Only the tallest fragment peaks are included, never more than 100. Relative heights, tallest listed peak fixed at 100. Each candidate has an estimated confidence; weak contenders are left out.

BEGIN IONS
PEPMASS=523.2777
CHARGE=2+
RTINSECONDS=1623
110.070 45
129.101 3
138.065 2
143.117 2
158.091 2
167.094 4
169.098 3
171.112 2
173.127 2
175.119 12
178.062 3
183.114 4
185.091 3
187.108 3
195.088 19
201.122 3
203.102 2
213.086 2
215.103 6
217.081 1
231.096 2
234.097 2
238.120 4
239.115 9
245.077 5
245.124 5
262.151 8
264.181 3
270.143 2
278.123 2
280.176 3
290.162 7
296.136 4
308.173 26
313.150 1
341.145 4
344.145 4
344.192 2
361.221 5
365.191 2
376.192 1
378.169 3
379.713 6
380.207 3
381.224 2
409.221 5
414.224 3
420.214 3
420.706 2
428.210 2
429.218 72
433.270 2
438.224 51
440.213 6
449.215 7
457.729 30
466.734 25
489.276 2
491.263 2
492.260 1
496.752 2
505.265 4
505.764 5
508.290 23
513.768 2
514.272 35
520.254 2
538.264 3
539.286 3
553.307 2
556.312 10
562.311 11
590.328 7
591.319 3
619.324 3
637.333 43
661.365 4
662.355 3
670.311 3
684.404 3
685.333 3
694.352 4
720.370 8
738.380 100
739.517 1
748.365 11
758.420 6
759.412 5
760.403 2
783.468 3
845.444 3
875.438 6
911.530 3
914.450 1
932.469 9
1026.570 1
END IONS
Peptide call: LGHTEFVSR
Certainty: 0.99
Next best: none
Modified residues: none
Chemical formula: C46H72N14O14
Theoretical neutral mass: 1044.5352 Da
Precursor mass error: +5.4 ppm
Protein: tRNA (guanine-N(7)-)-methyltransferase non-catalytic subunit WDR4 (WDR4, P57081)
Taxon: Homo sapiens
Precursor neutral mass: 1044.541 Da
Fragment assignments:
y1 +R	175.119
y2 +S	262.151
y3 +V	361.221
y4 +F	508.290
y5 +E	637.333
y6 +T	738.380
y7 +H	875.438
y7++	438.224
y8 +G	932.469
y8++	466.734
b2 +LG	171.112
b3 +H	308.173
b4 +T	409.221
b5 +E	538.264
b6 +F	685.333
y1-NH3	158.091
y2-NH3	245.124
y3-NH3	344.192
y4-NH3	491.263
y5-H2O	619.324
y6-H2O	720.370
y7-H2O++	429.218
y8-H2O	914.450
y8-H2O++	457.729
b3-H2O	290.162
b5-H2O	520.254
a2	143.117
a3	280.176
a4	381.224
prec-H2O++	514.272
internal-GH-CO	167.094
internal-VS-H2O	169.098
internal-VS	187.108
internal-GH	195.088
internal-TE-CO	203.102
internal-TE-H2O	213.086
internal-TE	231.096
internal-HT	239.115
internal-GHT-H2O	278.123
internal-GHT	296.136
internal-TEF	378.169
immonium H	110.070

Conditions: Source species: Homo sapiens. Precursor fragmentation: HCD.